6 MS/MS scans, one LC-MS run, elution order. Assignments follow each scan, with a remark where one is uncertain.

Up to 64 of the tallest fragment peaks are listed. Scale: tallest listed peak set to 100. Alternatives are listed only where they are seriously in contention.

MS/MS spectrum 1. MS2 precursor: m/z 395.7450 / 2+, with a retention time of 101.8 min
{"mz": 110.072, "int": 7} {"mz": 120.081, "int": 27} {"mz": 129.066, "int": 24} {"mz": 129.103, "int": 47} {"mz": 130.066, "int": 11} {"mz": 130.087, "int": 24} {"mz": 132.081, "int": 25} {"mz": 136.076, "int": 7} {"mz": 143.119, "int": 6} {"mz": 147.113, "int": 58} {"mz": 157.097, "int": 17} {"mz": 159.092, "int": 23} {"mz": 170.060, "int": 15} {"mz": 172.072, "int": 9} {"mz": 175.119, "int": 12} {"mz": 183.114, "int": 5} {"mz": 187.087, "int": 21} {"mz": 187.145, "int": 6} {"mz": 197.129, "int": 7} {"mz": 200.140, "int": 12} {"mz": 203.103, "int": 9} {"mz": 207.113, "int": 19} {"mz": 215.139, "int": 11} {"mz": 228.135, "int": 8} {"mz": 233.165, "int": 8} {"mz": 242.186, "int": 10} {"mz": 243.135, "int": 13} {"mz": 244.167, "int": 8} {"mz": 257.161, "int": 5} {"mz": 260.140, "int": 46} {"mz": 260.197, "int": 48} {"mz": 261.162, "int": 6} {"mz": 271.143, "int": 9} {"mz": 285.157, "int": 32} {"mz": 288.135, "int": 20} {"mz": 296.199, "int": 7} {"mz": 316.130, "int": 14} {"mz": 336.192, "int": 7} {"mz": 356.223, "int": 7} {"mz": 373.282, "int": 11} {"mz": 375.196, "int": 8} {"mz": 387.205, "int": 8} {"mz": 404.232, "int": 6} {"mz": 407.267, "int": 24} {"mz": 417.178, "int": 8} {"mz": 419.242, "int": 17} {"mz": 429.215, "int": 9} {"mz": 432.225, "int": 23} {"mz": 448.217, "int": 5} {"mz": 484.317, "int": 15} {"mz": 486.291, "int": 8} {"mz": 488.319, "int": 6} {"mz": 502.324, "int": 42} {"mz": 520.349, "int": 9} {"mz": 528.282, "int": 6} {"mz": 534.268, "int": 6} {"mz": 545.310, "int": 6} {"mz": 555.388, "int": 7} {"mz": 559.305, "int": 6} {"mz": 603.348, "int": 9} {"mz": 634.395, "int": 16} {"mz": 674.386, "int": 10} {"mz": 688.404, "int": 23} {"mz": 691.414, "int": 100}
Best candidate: VGNIFIK
Chance of being right: 0.99
Monoisotopic mass: 789.4749 Da; Precursor error: +0.7 ppm; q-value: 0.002; Residues whose order the peaks leave open: none
Fragment assignments: 691.41 y6; 147.11 y1; 260.20 y2; 129.10 a2; 285.16 internal GNI; 120.08 imm. F; 130.09 y1-NH3; 407.27 y3; 432.23 internal GNIF; 157.10 b2; 634.40 y5; 242.19 y2-H2O; 674.39 y6-NH3; 520.35 y4; 271.14 b3

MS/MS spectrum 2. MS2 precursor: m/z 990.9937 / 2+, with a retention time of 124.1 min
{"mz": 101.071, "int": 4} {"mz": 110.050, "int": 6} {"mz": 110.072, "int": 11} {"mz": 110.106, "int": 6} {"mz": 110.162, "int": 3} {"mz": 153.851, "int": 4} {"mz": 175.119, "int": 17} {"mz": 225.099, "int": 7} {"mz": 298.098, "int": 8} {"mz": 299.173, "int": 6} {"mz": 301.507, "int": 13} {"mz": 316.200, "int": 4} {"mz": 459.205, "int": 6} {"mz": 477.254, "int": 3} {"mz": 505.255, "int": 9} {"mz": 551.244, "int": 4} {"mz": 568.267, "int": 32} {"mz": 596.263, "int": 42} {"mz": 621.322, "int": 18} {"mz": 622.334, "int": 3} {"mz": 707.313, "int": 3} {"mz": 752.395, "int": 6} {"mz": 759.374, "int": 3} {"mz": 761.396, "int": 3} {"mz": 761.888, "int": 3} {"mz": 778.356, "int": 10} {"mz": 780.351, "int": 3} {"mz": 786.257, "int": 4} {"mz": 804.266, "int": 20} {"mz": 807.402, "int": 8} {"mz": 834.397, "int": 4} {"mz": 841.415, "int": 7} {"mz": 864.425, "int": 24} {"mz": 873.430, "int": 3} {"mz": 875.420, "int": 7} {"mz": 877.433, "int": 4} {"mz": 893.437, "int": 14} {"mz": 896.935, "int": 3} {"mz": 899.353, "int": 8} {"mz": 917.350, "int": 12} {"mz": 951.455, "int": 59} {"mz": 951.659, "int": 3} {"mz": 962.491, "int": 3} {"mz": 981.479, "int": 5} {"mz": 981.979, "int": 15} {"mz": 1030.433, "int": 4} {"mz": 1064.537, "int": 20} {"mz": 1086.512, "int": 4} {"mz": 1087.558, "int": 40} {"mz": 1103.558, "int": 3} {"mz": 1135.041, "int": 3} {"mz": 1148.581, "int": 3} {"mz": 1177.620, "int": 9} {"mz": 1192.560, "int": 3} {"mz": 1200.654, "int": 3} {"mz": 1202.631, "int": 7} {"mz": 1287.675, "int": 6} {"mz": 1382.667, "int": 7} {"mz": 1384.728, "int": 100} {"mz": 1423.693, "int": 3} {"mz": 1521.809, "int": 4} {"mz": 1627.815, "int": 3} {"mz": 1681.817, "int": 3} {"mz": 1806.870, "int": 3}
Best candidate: GLQC(cam)HPSLPLVASC(cam)GLDR as its M+1 isotope
Chance of being right: 0.99
Monoisotopic mass: 1978.9717 Da; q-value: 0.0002; Residues whose order the peaks leave open: G1-Q3, P9-L10, S13-D17
Fragment assignments: 1384.73 y13; 596.26 b5; 1087.56 y10; 568.27 a5; 175.12 y1; 981.98 precursor-NH3^2; 893.44 b8; 110.07 imm. H; 778.36 y7; 298.10 internal C(cam)H; 875.42 b8-H2O; 841.42 y15^2; 1202.63 b11; 1287.68 y12; 299.17 b3; 752.40 y14-H2O^2; 459.21 b4; 981.48 precursor-H2O^2; 101.07 imm. Q; 1521.81 y14; 877.43 y8; 761.40 y14^2; 707.31 y6; 1681.82 y15; 1200.65 y11; 896.94 y16-NH3^2; 1103.56 b10; 780.35 b7

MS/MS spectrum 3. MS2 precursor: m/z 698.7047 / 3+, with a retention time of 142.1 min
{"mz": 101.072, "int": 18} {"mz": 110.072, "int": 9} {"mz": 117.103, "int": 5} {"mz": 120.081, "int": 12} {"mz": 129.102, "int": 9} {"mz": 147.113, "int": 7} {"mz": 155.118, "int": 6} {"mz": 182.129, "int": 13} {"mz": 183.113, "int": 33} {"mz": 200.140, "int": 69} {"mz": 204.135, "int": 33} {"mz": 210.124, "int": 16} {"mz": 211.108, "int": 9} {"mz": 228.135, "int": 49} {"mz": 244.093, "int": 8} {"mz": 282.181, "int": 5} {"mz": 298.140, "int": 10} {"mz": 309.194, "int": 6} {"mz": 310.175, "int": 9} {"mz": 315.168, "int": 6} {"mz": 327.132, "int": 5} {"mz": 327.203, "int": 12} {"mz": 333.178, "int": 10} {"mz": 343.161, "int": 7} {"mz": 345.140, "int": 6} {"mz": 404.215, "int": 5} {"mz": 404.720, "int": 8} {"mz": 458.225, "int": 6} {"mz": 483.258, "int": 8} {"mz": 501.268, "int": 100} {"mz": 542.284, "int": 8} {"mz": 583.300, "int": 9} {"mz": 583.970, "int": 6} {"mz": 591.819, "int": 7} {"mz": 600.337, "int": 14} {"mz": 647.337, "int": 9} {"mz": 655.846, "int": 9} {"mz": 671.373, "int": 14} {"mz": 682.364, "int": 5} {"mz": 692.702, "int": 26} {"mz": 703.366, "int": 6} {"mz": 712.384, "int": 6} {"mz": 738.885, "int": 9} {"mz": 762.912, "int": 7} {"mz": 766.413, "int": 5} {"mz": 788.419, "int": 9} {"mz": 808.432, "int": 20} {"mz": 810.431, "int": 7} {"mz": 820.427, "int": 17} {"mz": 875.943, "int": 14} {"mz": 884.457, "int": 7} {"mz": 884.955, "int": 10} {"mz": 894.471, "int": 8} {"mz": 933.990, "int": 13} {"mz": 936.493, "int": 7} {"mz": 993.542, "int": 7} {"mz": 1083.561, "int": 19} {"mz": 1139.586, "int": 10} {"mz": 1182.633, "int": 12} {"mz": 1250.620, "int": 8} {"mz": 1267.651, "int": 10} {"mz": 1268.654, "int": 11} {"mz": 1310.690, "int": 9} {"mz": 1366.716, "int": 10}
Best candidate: QVVQDTIQVFQHAVPAEGK
Chance of being right: 0.99
Monoisotopic mass: 2093.0906 Da; Precursor error: +0.8 ppm; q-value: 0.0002; Residues whose order the peaks leave open: Q1-V2, T6-I7
Fragment assignments: 501.27 y5; 200.14 a2; 228.14 b2; 204.14 y2; 692.70 precursor-H2O^3; 808.43 y8; 1083.56 y10; 101.07 a1; 820.43 y15^2; 210.12 b2-H2O; 600.34 y6; 671.37 y7; 875.94 y16-NH3^2; 933.99 y17^2; 1182.63 y11; 327.20 b3; 120.08 imm. F; 884.96 y16^2 isotope; 298.14 internal PAE; 333.18 y3; 310.18 b3-NH3; 647.34 y12-NH3^2; 738.89 b13-H2O^2; 788.42 b14-H2O^2; 655.85 y12^2; 110.07 imm. H; 211.11 b2-NH3; 129.10 y1-H2O; 1310.69 y12; 483.26 y5-H2O; 542.28 y10^2; 894.47 b8-H2O; 244.09 internal QD; 404.72 y8^2; 762.91 y14^2; 884.46 y16^2; 936.49 y9; 591.82 y11^2; 343.16 internal VQD; 993.54 b9-H2O; 147.11 y1; 315.17 y3-H2O; 309.19 b3-H2O; 703.37 b12-H2O^2; 345.14 internal QDT; 458.23 internal QDTI; 766.41 b7-H2O; 404.22 y4; 327.13 internal QDT-H2O

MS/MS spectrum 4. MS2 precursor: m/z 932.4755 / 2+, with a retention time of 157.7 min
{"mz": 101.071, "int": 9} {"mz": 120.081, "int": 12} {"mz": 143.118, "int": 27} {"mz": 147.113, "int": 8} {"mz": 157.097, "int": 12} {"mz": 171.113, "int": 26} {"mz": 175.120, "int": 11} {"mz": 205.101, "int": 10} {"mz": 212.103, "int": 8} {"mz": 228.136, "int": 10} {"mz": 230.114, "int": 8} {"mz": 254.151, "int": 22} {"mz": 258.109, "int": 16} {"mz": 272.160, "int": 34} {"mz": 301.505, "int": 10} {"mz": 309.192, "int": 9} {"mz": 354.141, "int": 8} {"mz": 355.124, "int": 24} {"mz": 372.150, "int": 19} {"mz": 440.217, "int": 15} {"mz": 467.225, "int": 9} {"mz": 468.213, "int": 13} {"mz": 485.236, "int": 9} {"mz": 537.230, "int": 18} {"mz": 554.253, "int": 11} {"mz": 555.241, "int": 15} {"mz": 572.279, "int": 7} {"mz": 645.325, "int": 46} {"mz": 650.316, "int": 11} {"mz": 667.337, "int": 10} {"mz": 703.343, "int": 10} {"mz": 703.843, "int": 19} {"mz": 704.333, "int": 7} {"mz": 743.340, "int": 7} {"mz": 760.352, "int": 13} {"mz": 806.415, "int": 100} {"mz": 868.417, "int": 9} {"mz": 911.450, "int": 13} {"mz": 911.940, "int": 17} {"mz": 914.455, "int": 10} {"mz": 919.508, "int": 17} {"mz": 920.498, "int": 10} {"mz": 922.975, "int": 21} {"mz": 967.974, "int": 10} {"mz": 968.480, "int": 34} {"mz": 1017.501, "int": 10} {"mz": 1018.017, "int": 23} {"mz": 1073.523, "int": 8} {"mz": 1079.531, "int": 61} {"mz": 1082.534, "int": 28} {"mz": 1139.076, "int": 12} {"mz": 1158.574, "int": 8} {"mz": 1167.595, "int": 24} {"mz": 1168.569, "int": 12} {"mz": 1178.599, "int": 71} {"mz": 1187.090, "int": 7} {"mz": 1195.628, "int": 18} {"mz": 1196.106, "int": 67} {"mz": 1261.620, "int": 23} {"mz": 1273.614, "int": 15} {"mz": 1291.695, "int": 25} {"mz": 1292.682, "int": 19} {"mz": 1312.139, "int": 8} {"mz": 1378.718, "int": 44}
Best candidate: QENLSIVC(cam)IPTSFQAR as its M+1 isotope
Chance of being right: 0.99
Monoisotopic mass: 1861.9356 Da; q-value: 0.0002; Residues whose order the peaks leave open: Q1-E2, P10-A15
Fragment assignments: 806.42 y7; 1178.60 y10; 1079.53 y9; 1378.72 y12; 1291.70 y11; 355.12 b3-NH3; 922.98 precursor-H2O^2; 372.15 b3; 919.51 y8; 258.11 b2; 555.24 b5-NH3; 468.21 b4-NH3; 120.08 imm. F; 554.25 b5-H2O; 175.12 y1; 667.34 b6-H2O; 228.14 internal NL; 101.07 a1; 485.24 b4; 467.23 b4-H2O; 354.14 b3-H2O; 230.11 a2

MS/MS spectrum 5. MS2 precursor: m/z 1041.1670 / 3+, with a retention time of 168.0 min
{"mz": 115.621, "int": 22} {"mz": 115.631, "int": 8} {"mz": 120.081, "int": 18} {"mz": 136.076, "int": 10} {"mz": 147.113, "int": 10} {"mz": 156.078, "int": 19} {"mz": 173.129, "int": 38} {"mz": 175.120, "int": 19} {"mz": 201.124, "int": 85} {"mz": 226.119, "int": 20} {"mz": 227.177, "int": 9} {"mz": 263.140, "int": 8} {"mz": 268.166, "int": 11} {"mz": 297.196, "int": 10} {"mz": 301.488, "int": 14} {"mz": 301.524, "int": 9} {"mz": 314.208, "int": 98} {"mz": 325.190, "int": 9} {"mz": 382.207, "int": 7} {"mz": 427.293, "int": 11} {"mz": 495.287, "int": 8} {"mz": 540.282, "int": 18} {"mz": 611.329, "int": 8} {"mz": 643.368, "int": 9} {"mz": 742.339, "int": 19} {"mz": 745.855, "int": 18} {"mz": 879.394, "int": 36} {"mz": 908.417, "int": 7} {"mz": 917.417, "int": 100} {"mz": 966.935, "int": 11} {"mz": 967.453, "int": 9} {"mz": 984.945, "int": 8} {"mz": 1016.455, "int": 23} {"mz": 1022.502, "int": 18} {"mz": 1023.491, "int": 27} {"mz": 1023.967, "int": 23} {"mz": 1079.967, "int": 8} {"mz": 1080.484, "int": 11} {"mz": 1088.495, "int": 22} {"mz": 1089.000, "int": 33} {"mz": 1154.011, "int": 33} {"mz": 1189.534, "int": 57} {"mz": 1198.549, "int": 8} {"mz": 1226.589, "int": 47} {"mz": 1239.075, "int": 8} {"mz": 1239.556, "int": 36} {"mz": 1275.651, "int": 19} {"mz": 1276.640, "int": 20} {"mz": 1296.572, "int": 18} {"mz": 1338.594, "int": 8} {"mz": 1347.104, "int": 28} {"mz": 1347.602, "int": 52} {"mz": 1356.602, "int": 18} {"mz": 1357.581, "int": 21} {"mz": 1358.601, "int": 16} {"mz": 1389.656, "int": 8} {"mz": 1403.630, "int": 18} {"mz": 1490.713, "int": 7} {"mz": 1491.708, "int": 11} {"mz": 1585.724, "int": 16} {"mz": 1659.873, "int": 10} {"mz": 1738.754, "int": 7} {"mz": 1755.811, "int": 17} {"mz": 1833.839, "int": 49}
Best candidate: SLLLTDVAMENVPMDTYPIHHSDTTYR as its M+2 isotope
Chance of being right: 0.99
Monoisotopic mass: 3118.4740 Da; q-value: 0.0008; Residues whose order the peaks leave open: S1-L2, P13-D15, P18-I19, S22-D23, T24-Y26
Fragment assignments: 917.42 y15^2; 314.21 b3; 201.12 b2; 1189.53 y20^2; 1347.60 y23^2 isotope; 1833.84 y15; 1226.59 y10; 173.13 a2; 879.39 y7; 1089.00 y18^2 isotope; 1154.01 y19^2; 1347.10 y23^2; 1023.97 y17^2; 1016.46 y8; 1088.50 y18^2; 742.34 y6; 175.12 y1; 1296.57 y22^2; 540.28 y4; 1403.63 y24^2; 745.86 y12^2; 1491.71 y12 isotope; 427.29 b4; 966.94 y16^2; 136.08 imm. Y; 643.37 b6; 227.18 internal LL; 1338.59 y23-NH3^2; 1389.66 y11; 1239.08 y21^2; 1079.97 y18-NH3^2; 908.42 y15-H2O^2; 1490.71 y12

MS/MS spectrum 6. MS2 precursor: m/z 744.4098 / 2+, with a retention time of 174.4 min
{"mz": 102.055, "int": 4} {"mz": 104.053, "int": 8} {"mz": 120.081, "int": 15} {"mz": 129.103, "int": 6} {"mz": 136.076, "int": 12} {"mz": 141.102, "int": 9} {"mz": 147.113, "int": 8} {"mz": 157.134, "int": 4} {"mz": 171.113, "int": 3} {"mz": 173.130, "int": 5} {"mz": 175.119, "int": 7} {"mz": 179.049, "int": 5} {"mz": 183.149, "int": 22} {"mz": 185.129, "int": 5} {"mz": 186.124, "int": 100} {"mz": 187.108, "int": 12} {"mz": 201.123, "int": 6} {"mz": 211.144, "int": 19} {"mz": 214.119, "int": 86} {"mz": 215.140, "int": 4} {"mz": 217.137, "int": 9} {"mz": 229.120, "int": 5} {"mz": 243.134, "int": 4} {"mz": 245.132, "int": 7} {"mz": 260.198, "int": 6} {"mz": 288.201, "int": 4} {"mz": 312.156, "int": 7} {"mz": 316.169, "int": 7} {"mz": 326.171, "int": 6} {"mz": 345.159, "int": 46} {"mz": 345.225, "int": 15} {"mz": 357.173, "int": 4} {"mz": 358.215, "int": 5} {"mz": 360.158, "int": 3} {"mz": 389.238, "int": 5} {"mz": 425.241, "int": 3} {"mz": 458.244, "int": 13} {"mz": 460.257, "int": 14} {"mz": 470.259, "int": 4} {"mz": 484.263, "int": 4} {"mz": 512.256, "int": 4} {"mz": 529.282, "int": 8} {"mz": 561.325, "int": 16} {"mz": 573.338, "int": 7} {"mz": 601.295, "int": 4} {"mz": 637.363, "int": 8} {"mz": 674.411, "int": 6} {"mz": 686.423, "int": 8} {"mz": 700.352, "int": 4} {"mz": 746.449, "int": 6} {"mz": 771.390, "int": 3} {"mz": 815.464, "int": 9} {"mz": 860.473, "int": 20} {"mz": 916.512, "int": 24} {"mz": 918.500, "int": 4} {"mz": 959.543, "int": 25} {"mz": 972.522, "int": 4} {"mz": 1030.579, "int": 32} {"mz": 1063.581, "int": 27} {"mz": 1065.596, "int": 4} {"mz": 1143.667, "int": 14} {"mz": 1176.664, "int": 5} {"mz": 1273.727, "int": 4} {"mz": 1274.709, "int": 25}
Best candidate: (cam)-GVMLAVDAITAELK
Chance of being right: 0.70
Fragment assignments: 186.12 a2; 214.12 b2; 345.16 b3; 1030.58 y10; 1274.71 y12; 959.54 y9; 860.47 y8; 561.33 y5; 1143.67 y11; 458.24 b4; 217.14 internal ML-CO; 529.28 b5; 104.05 imm. M; 147.11 y1; 316.17 internal MLA; 245.13 internal ML; 260.20 y2; 129.10 y1-H2O; 674.41 y6; 185.13 internal LA; 389.24 y3; 243.13 internal EL; 102.06 imm. E; 157.13 internal LA-CO; 215.14 internal IT; 171.11 internal AV

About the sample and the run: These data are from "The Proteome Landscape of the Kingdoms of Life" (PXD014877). Conditions of this sample: organism: Gallus gallus; fraction: high-pH fraction 7. Enzymatic digestion was performed using trypsin. Precursors were fragmented using HCD; instrument: Q Exactive.